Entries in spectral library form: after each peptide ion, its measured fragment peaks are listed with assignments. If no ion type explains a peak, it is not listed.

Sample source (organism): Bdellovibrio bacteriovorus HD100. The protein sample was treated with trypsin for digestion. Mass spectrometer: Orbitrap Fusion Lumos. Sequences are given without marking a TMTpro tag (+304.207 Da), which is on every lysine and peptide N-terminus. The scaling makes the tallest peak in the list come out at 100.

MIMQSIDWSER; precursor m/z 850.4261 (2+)
305.213 12 intact tag
408.257 9 a1
436.254 34 b1
549.338 24 b2
577.272 100 y4
680.372 14 b3
808.432 10 b4
892.410 9 y7
1003.440 7 y8-NH3
1123.573 30 b7
1151.504 12 y9
1264.589 19 y10
Reliability: 99%

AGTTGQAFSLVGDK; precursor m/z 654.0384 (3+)
305.214 55 intact tag
451.318 81 y1
534.319 34 b3
566.346 31 y2
623.366 100 y3
635.366 44 b4
692.387 17 b5
722.436 58 y4
802.434 16 b6-H2O
820.445 80 b6
891.482 43 b7
1107.579 22 b9-H2O
1108.586 28 b9-H2O iso1
Reliability: 99%

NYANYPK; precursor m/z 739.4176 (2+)
305.214 8 intact tag
419.258 18 b1
451.320 10 y1
548.372 100 y2
554.325 9 a2
582.320 21 b2
625.362 8 a3
653.362 15 b3
711.433 17 y3
730.906 11 precursor-NH3++
767.401 42 b4
825.479 12 y4
896.515 10 y5
902.471 22 a5
930.464 47 b5
1059.583 5 y6
Reliability: 99%